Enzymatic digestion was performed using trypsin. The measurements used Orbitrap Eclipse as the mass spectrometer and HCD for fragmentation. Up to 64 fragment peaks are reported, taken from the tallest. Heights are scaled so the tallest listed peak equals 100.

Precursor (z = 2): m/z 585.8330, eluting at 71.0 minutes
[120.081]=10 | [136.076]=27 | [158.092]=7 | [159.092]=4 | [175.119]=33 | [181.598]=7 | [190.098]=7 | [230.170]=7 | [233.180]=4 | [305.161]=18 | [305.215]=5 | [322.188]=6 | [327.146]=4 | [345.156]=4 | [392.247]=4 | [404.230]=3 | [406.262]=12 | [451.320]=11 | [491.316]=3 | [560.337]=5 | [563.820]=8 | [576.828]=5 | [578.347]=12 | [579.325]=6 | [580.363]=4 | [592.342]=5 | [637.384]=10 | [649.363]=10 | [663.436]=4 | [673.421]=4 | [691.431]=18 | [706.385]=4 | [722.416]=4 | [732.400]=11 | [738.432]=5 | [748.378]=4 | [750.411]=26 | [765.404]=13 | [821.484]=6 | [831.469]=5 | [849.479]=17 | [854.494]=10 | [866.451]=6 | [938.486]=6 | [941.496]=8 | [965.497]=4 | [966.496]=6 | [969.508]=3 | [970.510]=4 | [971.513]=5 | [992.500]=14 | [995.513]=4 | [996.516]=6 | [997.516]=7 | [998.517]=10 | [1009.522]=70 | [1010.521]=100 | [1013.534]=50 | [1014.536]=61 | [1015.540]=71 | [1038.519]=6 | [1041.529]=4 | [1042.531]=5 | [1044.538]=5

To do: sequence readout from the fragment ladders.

The precursor ion at m/z 585.8330 carries charge 2+, so its neutral mass is 1169.651 Da.

Series: y; read from: C-terminus; start: water plus a proton (19.018):
y1 175.119: +156.101 = R
y2 322.188: +147.069 = F
y ion 579.325: +257.137 = possibly R + T (order not shown)
y ion 765.404: +186.079 = W
Whole peptide (MH+) minus the last y ion: 405.25 = T with the terminal +304.21

b ions: N-terminus first, starting mass one proton (1.007):
b1 406.262: +405.255 = T with the terminal +304.21
b2 592.342: +186.080 = W
b3 649.363: +57.021 = G
b4 750.411: +101.048 = T
b5 849.479: +99.068 = V
Taking water and the last b ion from MH+ leaves 303.17 = possibly F + R (order not shown)

The peptide comes out as (tmtpro)-TWGTVFR, calculated mass 1169.652 Da.

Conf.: 99%
Fragment annotation: 175.119 [y1 +R], 322.188 [y2 +F], 579.325 [y5 +GTV], 765.404 [y6 +W], 406.262 [b1 +(tmtpro)-T], 592.342 [b2 +W], 649.363 [b3 +G], 750.411 [b4 +T], 849.479 [b5 +V], 158.092 [y1-17], 305.161 [y2-17], 404.230 [y3-17], 748.378 [y6-17], 732.400 [b4-18], 831.469 [b5-18], 722.416 [a4], 821.484 [a5], 576.828 [p-18^2+], 327.146 [int WGT-18], 345.156 [int WGT], 120.081 [imm. F], 159.092 [imm. W], 305.215 [cleaved tag]